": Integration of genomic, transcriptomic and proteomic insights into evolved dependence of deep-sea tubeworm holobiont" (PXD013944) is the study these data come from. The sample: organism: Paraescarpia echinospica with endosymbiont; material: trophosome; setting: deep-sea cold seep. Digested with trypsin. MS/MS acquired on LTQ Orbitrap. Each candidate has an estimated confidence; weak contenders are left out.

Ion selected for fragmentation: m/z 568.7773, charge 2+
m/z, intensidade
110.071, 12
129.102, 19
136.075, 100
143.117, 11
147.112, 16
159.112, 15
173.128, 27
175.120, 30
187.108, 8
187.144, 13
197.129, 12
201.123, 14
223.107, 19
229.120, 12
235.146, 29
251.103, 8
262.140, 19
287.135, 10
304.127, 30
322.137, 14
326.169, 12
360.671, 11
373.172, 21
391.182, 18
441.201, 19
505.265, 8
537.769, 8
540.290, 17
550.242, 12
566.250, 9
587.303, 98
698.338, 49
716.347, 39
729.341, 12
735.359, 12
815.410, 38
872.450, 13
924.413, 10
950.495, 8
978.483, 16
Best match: ASYVEPVEDK (99%)
Calculated mass: 1135.5397 Da
Error: +0.3 ppm
Share of listed intensity explained: 69%
Bonds covered: 7 of 9
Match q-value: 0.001
Measured neutral mass: 1135.540 Da
Fragment annotation: 129.102 y1-18, 136.075 imm(Y), 147.112 y1, 197.129 internal PV, 201.123 internal VE-28, 223.107 internal SY-28, 229.120 internal VE, 251.103 internal SY, 262.140 y2, 304.127 b3-18, 322.137 b3, 326.169 internal VEP, 373.172 y3-18, 391.182 y3, 441.201 internal PVED, 550.242 b5, 587.303 y5, 698.338 y6-18, 716.347 y6, 815.410 y7, 978.483 y8